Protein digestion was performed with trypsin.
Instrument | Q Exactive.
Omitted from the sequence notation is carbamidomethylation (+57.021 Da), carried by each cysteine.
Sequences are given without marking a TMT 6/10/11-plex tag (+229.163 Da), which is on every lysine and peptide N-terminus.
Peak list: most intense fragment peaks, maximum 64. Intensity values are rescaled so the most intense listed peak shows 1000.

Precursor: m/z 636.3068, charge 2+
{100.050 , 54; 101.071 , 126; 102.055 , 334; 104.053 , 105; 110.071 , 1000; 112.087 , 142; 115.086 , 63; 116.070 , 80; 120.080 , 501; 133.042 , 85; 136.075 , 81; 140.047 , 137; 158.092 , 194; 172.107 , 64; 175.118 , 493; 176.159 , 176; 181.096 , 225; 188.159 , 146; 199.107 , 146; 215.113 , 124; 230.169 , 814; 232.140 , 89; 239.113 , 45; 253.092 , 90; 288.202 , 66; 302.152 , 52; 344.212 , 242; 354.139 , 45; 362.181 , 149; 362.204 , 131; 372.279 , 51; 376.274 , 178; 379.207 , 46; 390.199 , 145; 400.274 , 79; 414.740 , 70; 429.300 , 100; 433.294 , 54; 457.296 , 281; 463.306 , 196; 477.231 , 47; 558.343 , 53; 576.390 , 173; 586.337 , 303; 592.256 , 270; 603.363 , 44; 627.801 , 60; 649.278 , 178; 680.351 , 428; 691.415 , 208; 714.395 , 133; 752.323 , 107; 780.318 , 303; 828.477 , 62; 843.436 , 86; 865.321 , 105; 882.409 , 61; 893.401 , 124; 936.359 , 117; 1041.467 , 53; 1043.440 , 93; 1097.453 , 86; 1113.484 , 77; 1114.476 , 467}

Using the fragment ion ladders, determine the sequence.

Precursor m/z 636.3068 at 2+ works out to 1270.599 Da neutral mass.

y-ion ladder, read starting at the C-terminus, from H2O plus a proton (19.018):
y1 175.118: +156.100 = R
y2 232.140: +57.022 = G
y3 379.207: +147.067 = F
y 680.351: +301.144 = an unresolved gap
y 882.409: +202.058 = a mass that would fit A + M, or D + S
Spacing between the final y ion and MH+: 389.20 = C(+57.02) with the terminal +229.16

b ladder as read from the N-terminus, with a proton (1.007) as the base:
b1 390.199: +389.192 = C(+57.02) with the terminal +229.16
b2 477.231: +87.032 = S
b3 592.256: +115.025 = D
b4 649.278: +57.022 = G
b5 780.318: +131.040 = M
b6 893.401: +113.083 = L/I
The last b ion falls 360.19 short of MH+ minus water, which corresponds to an unresolved gap

The matched sequence, CSDGMLFGR, has a theoretical mass of 1270.600 Da. The steps do not tell L from I, so the letters chosen there are not shown by the ladders.

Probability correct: 99%
Labelled peaks: {"104.053": "Imm-M", "112.087": "Imm-R-NH3", "120.080": "Imm-F", "133.042": "Imm-C(cam)", "158.092": "y1-NH3", "175.118": "y1", "215.113": "y2-NH3", "230.169": "tag ion", "232.140": "y2", "302.152": "int(GML)", "362.181": "y3-NH3", "362.204": "a1", "379.207": "y3", "390.199": "b1", "477.231": "b2", "592.256": "b3", "649.278": "b4", "680.351": "y6", "752.323": "a5", "780.318": "b5", "882.409": "y8", "893.401": "b6"}